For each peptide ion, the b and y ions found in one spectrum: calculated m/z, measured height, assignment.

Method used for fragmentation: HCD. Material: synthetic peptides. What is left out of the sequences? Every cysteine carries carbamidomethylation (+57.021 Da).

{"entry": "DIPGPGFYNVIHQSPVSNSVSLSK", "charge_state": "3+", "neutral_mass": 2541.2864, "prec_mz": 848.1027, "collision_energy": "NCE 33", "data": [[848.45, 100, "y16²⁺"], [1017.56, 43, "y10"], [1104.59, 27, "y11"], [821.44, 26, "y8"], [1109.07, 26, "y21²⁺"], [234.14, 26, "y2"], [685.36, 20, "y13²⁺"], [1003.52, 17, "y18²⁺"], [434.26, 17, "y4"], [929.99, 16, "y17²⁺"], [147.11, 15, "y1"], [1080.56, 15, "y20²⁺"], [1157.59, 14, "y22²⁺"], [1032.03, 12, "y19²⁺"], [229.12, 12, "b2"], [347.23, 11, "y3"], [920.50, 9, "y9"], [1232.65, 8, "y12"], [1369.71, 7, "y13"], [509.28, 7, "y10²⁺"], [326.17, 7, "b3"]]}

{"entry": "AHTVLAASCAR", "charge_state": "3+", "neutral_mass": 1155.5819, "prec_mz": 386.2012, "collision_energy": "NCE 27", "data": [[493.22, 100, "y4"], [564.26, 67, "y5"], [409.22, 37, "b4"], [406.19, 36, "y3"], [522.30, 36, "b5"], [593.34, 33, "b6"], [635.29, 24, "y6"], [209.10, 21, "b2"], [310.15, 21, "b3"], [246.16, 18, "y2"], [175.12, 18, "y1"], [247.11, 8, "y4²⁺"], [664.38, 7, "b7"], [282.63, 5, "y5²⁺"], [748.38, 4, "y7"]]}

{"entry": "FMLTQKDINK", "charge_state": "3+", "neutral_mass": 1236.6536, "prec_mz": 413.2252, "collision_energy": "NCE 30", "data": [[147.11, 100, "y1"], [846.47, 71, "y7"], [480.28, 65, "y8²⁺"], [423.74, 59, "y7²⁺"], [545.80, 53, "y9²⁺"], [617.36, 49, "y5"], [489.26, 41, "b8²⁺"], [489.27, 41, "y4"], [261.16, 39, "y2"], [374.24, 30, "y3"], [745.42, 30, "y6"], [279.12, 22, "b2"]]}